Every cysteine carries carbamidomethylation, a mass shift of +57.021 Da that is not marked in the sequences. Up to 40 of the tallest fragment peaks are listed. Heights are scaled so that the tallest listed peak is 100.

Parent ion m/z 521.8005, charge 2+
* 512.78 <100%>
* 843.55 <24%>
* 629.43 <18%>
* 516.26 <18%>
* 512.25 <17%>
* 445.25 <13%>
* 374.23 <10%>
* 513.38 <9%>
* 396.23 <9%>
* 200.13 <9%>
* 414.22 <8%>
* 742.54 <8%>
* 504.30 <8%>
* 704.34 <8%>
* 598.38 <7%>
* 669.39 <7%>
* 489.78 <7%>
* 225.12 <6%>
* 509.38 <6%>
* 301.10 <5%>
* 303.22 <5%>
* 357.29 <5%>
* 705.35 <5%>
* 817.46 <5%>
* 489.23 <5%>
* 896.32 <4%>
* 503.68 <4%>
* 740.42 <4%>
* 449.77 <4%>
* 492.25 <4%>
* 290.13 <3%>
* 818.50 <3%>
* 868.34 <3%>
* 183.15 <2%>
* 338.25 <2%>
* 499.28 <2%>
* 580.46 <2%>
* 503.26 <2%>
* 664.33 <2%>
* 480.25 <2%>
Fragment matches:
| m/z | ion |
|---|---|
| 303.22 | y2 |
| 374.23 | y3 |
| 445.25 | y4 |
| 516.26 | y5 |
| 629.43 | y6 |
| 742.54 | y7 |
| 843.55 | y8 |
| 200.13 | b2 |
| 301.10 | b3 |
| 414.22 | b4 |
| 598.38 | b6 |
| 669.39 | b7 |
| 740.42 | b8 |
| 357.29 | y3-NH3 |
| 183.15 | b2-NH3 |
| 396.23 | b4-H2O |
| 509.38 | b5-H2O |
| 580.46 | b6-H2O |
| 512.78 | parent-H2O^2+ |
Assignment: AQTILAAAQR [very strong, 99%]
Mods: none
Molecular formula: C44H79N15O14
Theoretical neutral mass: 1041.5931 Da
Share of listed intensity explained: 72%
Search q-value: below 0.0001
From protein: Adenylate kinase (AB1Y20_001251, A0AB34KAV7)
Organism: Prymnesium parvum

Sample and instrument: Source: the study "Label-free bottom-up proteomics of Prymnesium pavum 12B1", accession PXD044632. Organism: Prymnesium parvum. Sample conditions: strain: 12B1; material: lyophilized cell pellet; extract: tryptic peptides (urea/SDS lysate). Protein digestion was performed with trypsin. Note that the data were acquired on Orbitrap Fusion with CID fragmentation. Low-resolution MS/MS; allow 0.5 m/z on fragment masses.